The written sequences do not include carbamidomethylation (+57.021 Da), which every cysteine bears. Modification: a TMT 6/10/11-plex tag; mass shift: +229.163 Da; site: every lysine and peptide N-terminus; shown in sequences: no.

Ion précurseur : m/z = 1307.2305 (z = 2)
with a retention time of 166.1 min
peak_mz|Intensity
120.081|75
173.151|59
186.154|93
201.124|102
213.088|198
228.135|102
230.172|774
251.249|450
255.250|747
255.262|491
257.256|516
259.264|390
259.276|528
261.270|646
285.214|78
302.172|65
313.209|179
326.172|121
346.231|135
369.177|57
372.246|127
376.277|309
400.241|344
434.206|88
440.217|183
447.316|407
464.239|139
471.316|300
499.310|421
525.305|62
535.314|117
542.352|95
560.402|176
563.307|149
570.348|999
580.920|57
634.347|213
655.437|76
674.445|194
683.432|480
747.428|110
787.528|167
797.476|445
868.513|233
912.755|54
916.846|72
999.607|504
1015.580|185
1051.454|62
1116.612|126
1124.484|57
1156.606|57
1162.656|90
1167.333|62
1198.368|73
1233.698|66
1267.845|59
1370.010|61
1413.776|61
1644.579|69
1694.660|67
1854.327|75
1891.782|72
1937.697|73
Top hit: M[+15.9949]SVAINAFTVTAYPDINIAK
ID confidence: 0.99
Mods: oxidation on M1
Formula: C113[13C]8H195N25[15N]2O34S
Calculated monoisotopic mass: 2612.4290 Da
Backbone bonds with an ion: 12 of 19
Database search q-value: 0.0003
Species: Mytilus galloprovincialis
Order not fixed by the main ion series: M1-S2, N6-T11, P14-D15
Identified fragments: {"y1": 376.277, "y2": 447.316, "y3": 560.402, "y4": 674.445, "y5": 787.528, "y7": 999.607, "y8": 1162.656, "y9": 1233.698, "b2": 464.239, "b3": 563.307, "b4": 634.347, "b5": 747.428, "b2-CH4SO": 400.241, "b3-CH4SO": 499.310, "b4-CH4SO": 570.348, "b5-CH4SO": 683.432, "b6-CH4SO": 797.476, "b7-CH4SO": 868.513, "b8-CH4SO": 1015.580, "a3": 535.314, "imm. F": 120.081, "intact tag": 230.172}

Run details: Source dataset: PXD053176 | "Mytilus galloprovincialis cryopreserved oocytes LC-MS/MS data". Sample from Mytilus galloprovincialis. Sample conditions: material: oocytes; multiplexed conditions: seawater control, DMSO 1.5 M, ethylene glycol 1.5 M, each cryoprotectant with flash freezing or monitored slow freezing; fraction: 8. The sample was digested using trypsin. Tandem mass spectra were obtained on LTQ Orbitrap Elite.